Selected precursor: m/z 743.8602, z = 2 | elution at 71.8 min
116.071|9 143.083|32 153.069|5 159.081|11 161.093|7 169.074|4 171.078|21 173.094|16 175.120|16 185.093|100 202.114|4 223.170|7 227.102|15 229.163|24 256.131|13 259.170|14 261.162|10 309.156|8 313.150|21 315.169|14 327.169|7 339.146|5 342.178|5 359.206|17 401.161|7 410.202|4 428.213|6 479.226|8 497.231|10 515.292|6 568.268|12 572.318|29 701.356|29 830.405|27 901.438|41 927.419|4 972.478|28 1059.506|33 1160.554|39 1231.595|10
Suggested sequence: (+42.01)-AAAATSAAEEGGVPSR
ID confidence: 99%
Elemental formula: C60H99N19O25; Intensity explained: 74%; Bond coverage: 12 of 15; Protein: SH3KBP1-binding protein 1 (Shkbp1, A0A9J7GMA0); Species: Cricetulus griseus
Fragment matches:
116.071|9 [unknown] 143.083|32 [AA internal] 153.069|5 [unknown] 159.081|11 [unknown] 161.093|7 [unknown] 169.074|4 [unknown] 171.078|21 [unknown] 173.094|16 [AT internal] 175.120|16 [y1] 185.093|100 [b2] 202.114|4 [unknown] 223.170|7 [unknown] 227.102|15 [unknown] 229.163|24 [unknown] 256.131|13 [b3] 259.170|14 [unknown] 261.162|10 [unknown] 309.156|8 [b4-H2O] 313.150|21 [unknown] 315.169|14 [AAAT internal] 327.169|7 [b4] 339.146|5 [unknown] 342.178|5 [y3-NH3] 359.206|17 [y3] 401.161|7 [unknown] 410.202|4 [b5-H2O] 428.213|6 [b5] 479.226|8 [unknown] 497.231|10 [b6-H2O] 515.292|6 [y5] 568.268|12 [b7-H2O] 572.318|29 [y6] 701.356|29 [y7] 830.405|27 [y8] 901.438|41 [y9] 927.419|4 [unknown] 972.478|28 [y10] 1059.506|33 [y11] 1160.554|39 [y12] 1231.595|10 [y13]

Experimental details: The sample was sourced from Cricetulus griseus. Sample conditions: run type: fraction series; strain: CHO-K1 GS; material: cells; extract: tryptic peptides, high pH reversed-phase fraction; fraction: fraction 1. The enzyme used for digestion was trypsin. Measurements were performed with timsTOF Pro as the instrument.